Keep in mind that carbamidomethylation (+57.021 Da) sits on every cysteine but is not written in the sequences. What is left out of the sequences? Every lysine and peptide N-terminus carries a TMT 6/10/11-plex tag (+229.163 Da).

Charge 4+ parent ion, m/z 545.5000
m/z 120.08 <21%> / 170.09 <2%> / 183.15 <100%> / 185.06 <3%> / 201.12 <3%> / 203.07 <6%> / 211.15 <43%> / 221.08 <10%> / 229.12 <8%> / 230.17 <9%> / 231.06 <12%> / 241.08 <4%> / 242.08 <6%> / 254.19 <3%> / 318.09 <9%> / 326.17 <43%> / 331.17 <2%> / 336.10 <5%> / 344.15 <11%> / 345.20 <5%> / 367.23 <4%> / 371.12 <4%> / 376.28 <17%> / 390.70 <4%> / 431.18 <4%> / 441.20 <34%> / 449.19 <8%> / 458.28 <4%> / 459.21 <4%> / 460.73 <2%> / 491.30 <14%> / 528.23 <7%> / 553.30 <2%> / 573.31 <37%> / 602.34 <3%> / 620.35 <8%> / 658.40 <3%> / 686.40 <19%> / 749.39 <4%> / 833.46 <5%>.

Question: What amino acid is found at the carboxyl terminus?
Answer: That is lysine (K).

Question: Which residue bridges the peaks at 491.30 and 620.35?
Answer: Measured gap 129.05 versus residue mass 129.04: a match to glutamate (E).

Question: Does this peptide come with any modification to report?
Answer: Yes, the peptide bears phosphorylation on S7.

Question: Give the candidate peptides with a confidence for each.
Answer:
1) DIDLFGS(ph)DEEEEDK (firm, 99%)

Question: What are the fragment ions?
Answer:
| m/z | ion |
|---|---|
| 120.08 | imm(F) |
| 230.17 | tag ion |
| 345.20 | b1+ |
| 376.28 | y1+ |
| 431.18 | y12++++ |
| 458.28 | b2+ |
| 491.30 | y2+ |
| 573.31 | b3+ |
| 602.34 | y3-H2O+ |
| 620.35 | y3+ |
| 658.40 | a4+ |
| 686.40 | b4+ |
| 749.39 | y4+ |
| 833.46 | b5+ |